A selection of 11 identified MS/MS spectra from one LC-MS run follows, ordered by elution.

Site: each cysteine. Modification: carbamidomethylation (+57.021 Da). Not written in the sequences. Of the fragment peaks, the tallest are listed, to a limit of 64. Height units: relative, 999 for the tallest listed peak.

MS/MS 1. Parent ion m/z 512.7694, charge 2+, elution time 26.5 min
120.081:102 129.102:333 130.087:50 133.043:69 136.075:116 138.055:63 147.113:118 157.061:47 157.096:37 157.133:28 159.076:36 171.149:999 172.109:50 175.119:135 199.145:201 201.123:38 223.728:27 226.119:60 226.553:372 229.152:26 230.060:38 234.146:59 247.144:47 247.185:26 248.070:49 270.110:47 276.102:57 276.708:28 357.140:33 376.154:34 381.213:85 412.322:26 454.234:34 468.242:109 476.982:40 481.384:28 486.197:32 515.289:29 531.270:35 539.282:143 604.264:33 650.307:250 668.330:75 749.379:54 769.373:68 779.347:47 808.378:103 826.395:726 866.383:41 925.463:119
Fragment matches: Imm-F 120.08 | y1-H2O 129.10 | y1-NH3 130.09 | y1 147.11 | int. VG 157.10 | int. GT 159.08 | a2 171.15 | b2 199.15 | y2 234.15 | y3 381.21 | y9-H2O^2 454.23 | y4 468.24 | y5 539.28 | y6-H2O 650.31 | y6 668.33 | y7 769.37 | y8-H2O 808.38 | y8 826.40 | y9 925.46
ID: VVGTEASFSK, almost certain, 99%

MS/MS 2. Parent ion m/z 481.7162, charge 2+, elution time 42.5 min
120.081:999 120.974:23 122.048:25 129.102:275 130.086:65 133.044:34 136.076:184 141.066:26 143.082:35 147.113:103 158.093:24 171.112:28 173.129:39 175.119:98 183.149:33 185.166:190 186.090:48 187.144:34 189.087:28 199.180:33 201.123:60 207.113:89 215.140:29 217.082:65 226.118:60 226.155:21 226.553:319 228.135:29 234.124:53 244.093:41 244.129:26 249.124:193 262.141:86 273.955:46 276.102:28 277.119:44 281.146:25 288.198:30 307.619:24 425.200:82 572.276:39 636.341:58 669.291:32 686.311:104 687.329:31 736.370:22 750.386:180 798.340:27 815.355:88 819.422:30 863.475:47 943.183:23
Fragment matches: Imm-F 120.08 | y1-H2O 129.10 | y1-NH3 130.09 | Imm-Y 136.08 | y1 147.11 | int. EN 244.09 | y2-H2O 244.13 | a2 249.12 | y2 262.14 | b2 277.12 | y3 425.20 | y4 572.28 | y5-NH3 669.29 | y5 686.31 | y6-NH3 798.34 | y6 815.36
ID: FENFYDK, almost certain, 99%

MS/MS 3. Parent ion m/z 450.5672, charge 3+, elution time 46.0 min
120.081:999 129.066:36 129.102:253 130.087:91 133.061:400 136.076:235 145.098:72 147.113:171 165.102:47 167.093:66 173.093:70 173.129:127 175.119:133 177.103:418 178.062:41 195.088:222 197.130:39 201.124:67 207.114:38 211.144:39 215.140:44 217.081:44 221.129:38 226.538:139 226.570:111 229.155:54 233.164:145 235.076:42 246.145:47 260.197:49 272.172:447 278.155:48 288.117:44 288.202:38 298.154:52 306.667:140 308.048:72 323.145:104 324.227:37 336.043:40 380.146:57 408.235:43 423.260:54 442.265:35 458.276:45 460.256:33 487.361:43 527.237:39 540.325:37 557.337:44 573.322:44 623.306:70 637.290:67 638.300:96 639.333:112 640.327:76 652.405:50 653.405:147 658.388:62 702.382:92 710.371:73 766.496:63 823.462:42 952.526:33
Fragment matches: Imm-F 120.08 | y1-H2O 129.10 | y1-NH3 130.09 | Imm-Y 136.08 | y1 147.11 | a2 177.10 | y2 260.20 | int. ATD 288.12 | int. GHQ 323.15 | int. TDY 380.15 | y3 423.26 | b5 527.24 | y5 639.33 | b6 640.33 | y6 710.37 | y7 823.46
ID: GFGHQIATDYIK, almost certain, 99%

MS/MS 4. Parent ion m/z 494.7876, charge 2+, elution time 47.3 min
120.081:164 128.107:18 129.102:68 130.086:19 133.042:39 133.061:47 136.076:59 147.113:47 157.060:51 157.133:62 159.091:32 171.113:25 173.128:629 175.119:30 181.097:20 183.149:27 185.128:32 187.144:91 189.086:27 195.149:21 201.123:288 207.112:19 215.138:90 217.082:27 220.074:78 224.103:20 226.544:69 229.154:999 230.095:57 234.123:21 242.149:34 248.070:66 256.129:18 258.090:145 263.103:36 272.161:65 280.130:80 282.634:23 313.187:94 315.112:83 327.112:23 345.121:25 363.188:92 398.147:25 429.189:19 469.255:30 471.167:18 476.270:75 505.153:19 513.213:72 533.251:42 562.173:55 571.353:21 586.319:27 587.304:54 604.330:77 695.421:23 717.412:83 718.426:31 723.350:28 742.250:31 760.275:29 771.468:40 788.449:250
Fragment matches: y1-H2O 129.10 | y1-NH3 130.09 | y1 147.11 | a2 173.13 | b2 201.12 | b3 272.16 | int. AIQ 313.19 | y3 363.19 | y4 476.27 | y5-H2O 586.32 | y5-NH3 587.30 | y5 604.33 | y6 717.41 | y7 788.45
ID: SLAIQISEK, almost certain, 99%

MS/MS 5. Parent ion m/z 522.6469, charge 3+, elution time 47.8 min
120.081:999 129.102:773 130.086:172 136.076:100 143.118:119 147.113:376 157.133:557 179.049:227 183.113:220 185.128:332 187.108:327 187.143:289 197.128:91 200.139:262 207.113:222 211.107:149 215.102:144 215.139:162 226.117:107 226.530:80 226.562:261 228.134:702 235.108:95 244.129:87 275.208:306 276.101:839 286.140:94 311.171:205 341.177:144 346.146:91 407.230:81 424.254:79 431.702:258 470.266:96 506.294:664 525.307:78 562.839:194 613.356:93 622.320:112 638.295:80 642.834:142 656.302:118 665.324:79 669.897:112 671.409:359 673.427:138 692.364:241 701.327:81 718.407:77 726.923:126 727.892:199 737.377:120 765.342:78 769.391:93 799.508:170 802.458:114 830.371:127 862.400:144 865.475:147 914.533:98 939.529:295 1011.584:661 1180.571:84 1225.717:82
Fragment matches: y1-H2O 129.10 | y1-NH3 130.09 | y1 147.11 | a2 200.14 | b2-NH3 211.11 | b2 228.13 | y2 275.21 | b4-H2O 424.25 | y9^2 506.29 | b10^2 525.31 | y10^2 562.84 | y11^2 613.36 | y12^2 669.90 | y6 671.41 | y13-NH3^2 718.41 | y13^2 726.92 | y7 799.51 | y8 914.53 | y9 1011.58 | y11 1225.72
ID: INLTLPDKPGELKK, almost certain, 99%

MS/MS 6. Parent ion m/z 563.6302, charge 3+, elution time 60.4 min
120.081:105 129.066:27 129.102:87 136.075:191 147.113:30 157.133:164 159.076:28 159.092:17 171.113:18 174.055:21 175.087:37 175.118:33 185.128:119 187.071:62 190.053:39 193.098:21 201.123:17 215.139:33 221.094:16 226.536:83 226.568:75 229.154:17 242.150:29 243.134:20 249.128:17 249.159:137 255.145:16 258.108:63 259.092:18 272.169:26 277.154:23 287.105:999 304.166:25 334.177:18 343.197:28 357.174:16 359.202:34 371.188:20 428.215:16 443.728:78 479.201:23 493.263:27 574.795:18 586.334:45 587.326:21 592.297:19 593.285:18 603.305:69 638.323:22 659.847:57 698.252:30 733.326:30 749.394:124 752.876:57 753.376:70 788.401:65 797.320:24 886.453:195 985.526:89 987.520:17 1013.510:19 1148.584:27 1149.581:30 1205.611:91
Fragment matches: Imm-Y 136.08 | a2 157.13 | y1 175.12 | b2 185.13 | b3 242.15 | y2-NH3 255.15 | int. AGE 258.11 | y2 272.17 | int. IGY 334.18 | a4 343.20 | int. GEIG 357.17 | y3 359.20 | b4 371.19 | y7^2 443.73 | y8^2 493.26 | y9^2 574.80 | y5 586.33 | y10^2 603.31 | y11^2 659.85 | y6 749.39 | y13^2 752.88 | y13^2 isotope 753.38 | y14^2 788.40 | y7 886.45 | y8 985.53 | y9 1148.58 | y9 isotope 1149.58 | y10 1205.61
ID: IAGEIGYVHYNLSPR, almost certain, 99%

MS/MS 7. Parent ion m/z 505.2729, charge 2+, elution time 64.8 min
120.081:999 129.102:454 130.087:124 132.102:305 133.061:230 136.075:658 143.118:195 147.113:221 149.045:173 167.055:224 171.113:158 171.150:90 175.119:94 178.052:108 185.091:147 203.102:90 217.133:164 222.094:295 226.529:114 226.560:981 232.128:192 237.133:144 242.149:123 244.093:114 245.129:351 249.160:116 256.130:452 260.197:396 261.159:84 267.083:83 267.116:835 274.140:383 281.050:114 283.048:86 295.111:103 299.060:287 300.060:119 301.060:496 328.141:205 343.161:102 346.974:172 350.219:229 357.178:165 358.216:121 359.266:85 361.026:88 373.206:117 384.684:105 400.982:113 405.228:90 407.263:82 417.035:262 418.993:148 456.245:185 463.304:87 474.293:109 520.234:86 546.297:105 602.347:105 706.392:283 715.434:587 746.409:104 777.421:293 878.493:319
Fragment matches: y1-H2O 129.10 | y1-NH3 130.09 | Imm-Y 136.08 | y1 147.11 | y2 260.20 | a2 267.12 | b2 295.11 | int. QDV 343.16 | int. LQD 357.18 | y6^2 358.22 | y3 359.27 | int. LQDV 456.25 | y4 474.29 | y5 602.35 | y6 715.43 | y7 878.49
ID: MYLQDVIK, almost certain, 99%

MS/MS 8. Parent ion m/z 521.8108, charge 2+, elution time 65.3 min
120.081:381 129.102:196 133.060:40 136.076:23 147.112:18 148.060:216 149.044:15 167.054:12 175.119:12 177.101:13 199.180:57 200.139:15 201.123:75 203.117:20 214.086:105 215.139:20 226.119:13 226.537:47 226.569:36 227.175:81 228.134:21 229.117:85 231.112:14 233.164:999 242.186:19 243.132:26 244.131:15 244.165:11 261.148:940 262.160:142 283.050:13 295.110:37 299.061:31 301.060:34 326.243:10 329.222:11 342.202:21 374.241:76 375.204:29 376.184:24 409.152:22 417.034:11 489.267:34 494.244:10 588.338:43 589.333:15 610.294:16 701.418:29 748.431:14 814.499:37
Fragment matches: y1-H2O 129.10 | y1 147.11 | a2 201.12 | b2 229.12 | y2-NH3 244.13 | b3 342.20 | y3 376.18 | y4 489.27 | y5 588.34 | y6 701.42 | y7 814.50
ID: VELIVLDNK, highly likely, 90%

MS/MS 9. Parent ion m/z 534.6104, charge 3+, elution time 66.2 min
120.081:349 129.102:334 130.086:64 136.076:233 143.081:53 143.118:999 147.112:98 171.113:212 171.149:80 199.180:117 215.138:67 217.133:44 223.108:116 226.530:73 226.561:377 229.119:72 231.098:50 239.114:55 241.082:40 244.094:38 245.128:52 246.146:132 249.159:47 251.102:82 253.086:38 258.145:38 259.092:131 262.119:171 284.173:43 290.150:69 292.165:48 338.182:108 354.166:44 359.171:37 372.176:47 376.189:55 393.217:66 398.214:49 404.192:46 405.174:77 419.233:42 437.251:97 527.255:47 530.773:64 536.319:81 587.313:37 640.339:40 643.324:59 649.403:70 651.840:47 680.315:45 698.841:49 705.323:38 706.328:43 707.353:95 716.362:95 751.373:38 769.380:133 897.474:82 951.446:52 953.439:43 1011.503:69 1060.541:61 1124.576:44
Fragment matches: y1-H2O 129.10 | y1-NH3 130.09 | Imm-Y 136.08 | a2 143.12 | y1 147.11 | b2 171.11 | int. EE-CO 231.10 | int. EE-H2O 241.08 | int. EN 244.09 | int. KE 258.15 | int. EE 259.09 | y2 284.17 | int. YK 292.17 | int. IEE-H2O 354.17 | int. IEE 372.18 | y6-H2O^2 376.19 | y3 398.21 | y4 527.26 | y8^2 530.77 | y9^2 587.31 | y5 640.34 | y10-NH3^2 643.32 | y10^2 651.84 | y11-H2O^2 707.35 | y11^2 716.36 | y6-H2O 751.37 | y6 769.38 | y7 897.47 | y8 1060.54
ID: GIEELYKEIENHK, almost certain, 99%

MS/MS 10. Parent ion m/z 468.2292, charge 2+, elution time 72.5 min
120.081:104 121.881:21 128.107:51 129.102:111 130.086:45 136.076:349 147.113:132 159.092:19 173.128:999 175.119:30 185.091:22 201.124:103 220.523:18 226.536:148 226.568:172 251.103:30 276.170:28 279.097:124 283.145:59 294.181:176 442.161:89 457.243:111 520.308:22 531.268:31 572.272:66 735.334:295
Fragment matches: Imm-F 120.08 | y1-H2O 129.10 | y1-NH3 130.09 | Imm-Y 136.08 | y1 147.11 | a2 173.13 | b2 201.12 | int. YD-CO 251.10 | y2-H2O 276.17 | int. YD 279.10 | y2 294.18 | int. YDY 442.16 | y3 457.24 | y4 572.27 | y5 735.33
ID: SIYDYFK, almost certain, 99%

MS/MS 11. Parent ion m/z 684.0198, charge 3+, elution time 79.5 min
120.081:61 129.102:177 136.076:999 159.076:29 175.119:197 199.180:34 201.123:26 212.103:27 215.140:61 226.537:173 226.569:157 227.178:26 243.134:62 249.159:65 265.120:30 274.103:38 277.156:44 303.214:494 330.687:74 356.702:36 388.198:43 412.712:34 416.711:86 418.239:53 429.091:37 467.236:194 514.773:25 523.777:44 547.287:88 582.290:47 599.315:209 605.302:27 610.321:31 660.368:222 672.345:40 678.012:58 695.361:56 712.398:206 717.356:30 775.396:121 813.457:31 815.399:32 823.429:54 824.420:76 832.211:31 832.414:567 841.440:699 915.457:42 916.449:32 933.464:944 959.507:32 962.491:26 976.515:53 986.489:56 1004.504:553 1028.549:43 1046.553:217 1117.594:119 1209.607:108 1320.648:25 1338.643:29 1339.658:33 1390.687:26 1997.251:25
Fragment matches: Imm-Y 136.08 | int. TG 159.08 | y1 175.12 | int. LT 215.14 | int. LE 243.13 | int. YL-CO 249.16 | int. TGD 274.10 | int. YL 277.16 | y2 303.21 | y5^2 330.69 | b7^2 356.70 | y6^2 388.20 | b8-NH3^2 412.71 | y7^2 416.71 | y3 418.24 | y8^2 467.24 | y9-H2O^2 514.77 | y9^2 523.78 | y4 547.29 | b6-NH3 582.29 | b6 599.32 | y10^2 605.30 | y5 660.37 | parent-H2O^3 678.01 | b7 712.40 | y6 775.40 | b8-H2O 823.43 | b8-NH3 824.42 | y7 832.41 | b8 841.44 | y8-H2O 915.46 | y8 933.46 | a9 976.52 | b9-H2O 986.49 | b9 1004.50 | y9 1046.55 | b10 1117.59 | y10 1209.61 | y11-H2O 1320.65 | y11 1338.64 | y11 isotope 1339.66 | b13 1390.69
ID: KGENGLLEYLTGDLEDKR, almost certain, 99%

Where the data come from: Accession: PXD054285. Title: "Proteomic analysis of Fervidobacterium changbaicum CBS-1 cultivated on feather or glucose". organism=Fervidobacterium changbaicum. Sample details: strain: CBS-1; genome: CP026721. Protease for the digest: trypsin. What were the spectra measured on? Orbitrap Exploris 480.